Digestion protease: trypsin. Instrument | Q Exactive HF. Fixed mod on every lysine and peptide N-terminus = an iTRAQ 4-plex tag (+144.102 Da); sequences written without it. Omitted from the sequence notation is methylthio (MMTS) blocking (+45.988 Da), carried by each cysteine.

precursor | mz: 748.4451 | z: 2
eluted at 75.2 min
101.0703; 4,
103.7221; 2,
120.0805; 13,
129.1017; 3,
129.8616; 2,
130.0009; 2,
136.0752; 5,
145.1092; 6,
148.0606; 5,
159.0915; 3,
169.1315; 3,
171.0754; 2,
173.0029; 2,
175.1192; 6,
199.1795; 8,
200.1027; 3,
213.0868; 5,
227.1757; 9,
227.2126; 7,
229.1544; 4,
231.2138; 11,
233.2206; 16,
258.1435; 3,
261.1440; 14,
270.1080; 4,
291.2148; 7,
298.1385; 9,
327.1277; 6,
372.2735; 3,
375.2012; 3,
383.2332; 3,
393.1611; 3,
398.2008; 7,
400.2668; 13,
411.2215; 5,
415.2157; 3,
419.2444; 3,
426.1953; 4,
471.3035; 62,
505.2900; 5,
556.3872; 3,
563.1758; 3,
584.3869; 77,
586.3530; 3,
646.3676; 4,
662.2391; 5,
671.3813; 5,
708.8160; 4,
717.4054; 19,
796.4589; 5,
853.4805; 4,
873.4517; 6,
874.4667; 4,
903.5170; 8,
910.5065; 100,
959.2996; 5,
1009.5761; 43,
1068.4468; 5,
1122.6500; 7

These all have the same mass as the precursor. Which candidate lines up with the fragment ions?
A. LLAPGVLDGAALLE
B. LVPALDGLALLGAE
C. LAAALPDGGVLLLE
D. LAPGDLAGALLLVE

Option C: LAAALPDGGVLLLE.

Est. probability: 0.99
Explained peaks: whole tag (145.1092), y1 (148.0606), int LL-28 (199.1795), int PD (213.0868), int LL (227.1757), y2 (261.1440), int PDG (270.1080), int PDGG (327.1277), a3 (372.2735), b3 (400.2668), int PDGGV (426.1953), b4 (471.3035), b5 (584.3869), b7 (796.4589), b8 (853.4805), b9 (910.5065), b10 (1009.5761), b11 (1122.6500)